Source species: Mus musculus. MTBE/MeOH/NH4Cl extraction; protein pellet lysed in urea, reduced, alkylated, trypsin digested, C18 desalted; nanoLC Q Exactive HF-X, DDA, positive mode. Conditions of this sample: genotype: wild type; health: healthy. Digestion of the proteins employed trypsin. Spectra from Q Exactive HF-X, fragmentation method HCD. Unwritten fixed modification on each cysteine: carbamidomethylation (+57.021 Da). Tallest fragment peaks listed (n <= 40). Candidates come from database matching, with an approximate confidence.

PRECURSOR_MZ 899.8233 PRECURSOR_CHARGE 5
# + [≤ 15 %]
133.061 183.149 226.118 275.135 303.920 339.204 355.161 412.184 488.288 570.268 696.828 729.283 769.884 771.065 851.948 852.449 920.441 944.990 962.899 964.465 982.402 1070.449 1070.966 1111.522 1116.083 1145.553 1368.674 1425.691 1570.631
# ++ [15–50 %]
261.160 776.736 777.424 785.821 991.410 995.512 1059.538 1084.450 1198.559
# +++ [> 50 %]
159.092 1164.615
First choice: EDAGHYQCGAHSSGLPQEGWPIQTWQLFVNEESTIPNRR
Reliability: 90%
Modifications: only the fixed ones
Precursor error: -0.8 ppm
Matched intensity: 67%
Bond coverage: 10 of 38
Protein: Polymeric immunoglobulin receptor (Pigr, O70570)
Protein positions: 317-355
Fragment assignments:
W immonium	159.092
int. PQ	226.118
int. LPQ	339.204
int. PQE	355.161
int. PQEG	412.184
b14^2	729.283
y19^3	776.736
b15^2	785.821
y14^2	851.948
y14^2+i	852.449
y15^2	944.990
b18^2	962.899
b19-H2O^2	982.402
b19^2	991.410
y16^2	995.512
y17^2	1059.538
b20^2	1084.450
y18^2	1116.083
y19^2	1164.615
b15	1570.631
Likely also present: LFIGGLSFETTEESLR (2+, m/z 899.96): b2 261.160, b5 488.288, y8 964.465, y9 1111.522, y10 1198.559, y12 1368.674, y13 1425.691